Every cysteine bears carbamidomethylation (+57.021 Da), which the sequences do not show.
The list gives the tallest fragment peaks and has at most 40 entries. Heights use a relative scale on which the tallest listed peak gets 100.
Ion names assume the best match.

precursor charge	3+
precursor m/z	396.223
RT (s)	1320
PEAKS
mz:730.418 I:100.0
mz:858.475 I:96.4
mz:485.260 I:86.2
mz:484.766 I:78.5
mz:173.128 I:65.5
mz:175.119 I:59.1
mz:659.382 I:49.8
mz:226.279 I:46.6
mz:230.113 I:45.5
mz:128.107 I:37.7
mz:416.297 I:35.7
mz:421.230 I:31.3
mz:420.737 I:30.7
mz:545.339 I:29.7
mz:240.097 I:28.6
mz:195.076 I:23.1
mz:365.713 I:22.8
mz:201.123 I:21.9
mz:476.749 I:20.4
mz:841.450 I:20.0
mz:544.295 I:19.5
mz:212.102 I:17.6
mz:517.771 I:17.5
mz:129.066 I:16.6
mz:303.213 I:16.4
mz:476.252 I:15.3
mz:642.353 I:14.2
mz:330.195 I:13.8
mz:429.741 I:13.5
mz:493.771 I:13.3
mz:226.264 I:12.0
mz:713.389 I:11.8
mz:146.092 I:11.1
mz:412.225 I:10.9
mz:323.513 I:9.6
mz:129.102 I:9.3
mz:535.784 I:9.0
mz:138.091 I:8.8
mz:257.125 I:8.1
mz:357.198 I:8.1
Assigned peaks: 175.119 y1 | 303.213 y2 | 416.297 y3 | 545.339 y4 | 659.382 y5 | 330.195 y5^2 | 730.418 y6 | 365.713 y6^2 | 858.475 y7 | 429.741 y7^2 | 493.771 y8^2 | 544.295 y9^2 | 201.123 b2 | 642.353 y5-17 | 713.389 y6-17 | 357.198 y6-17^2 | 841.450 y7-17 | 420.737 y7-18^2 | 421.230 y7-17^2 | 484.766 y8-18^2 | 485.260 y8-17^2 | 535.784 y9-17^2 | 173.128 a2 | 212.102 int TQ-18 | 230.113 int TQ | 257.125 int QQ
Best hit: VTQQANELKR
Confidence: 99%
Also possible: -
Chemical formula: C49H87N17O17; Monoisotopic mass: 1185.6466 Da; Bond coverage: 9 of 9

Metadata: The study's record names Synechocystis sp. PCC 6803 and Chlamydomonas reinhardtii. Recorded for this sample: extract: co-immunoprecipitation eluate, in-gel trypsin digest. The proteins underwent trypsin digestion. Frag. method: HCD.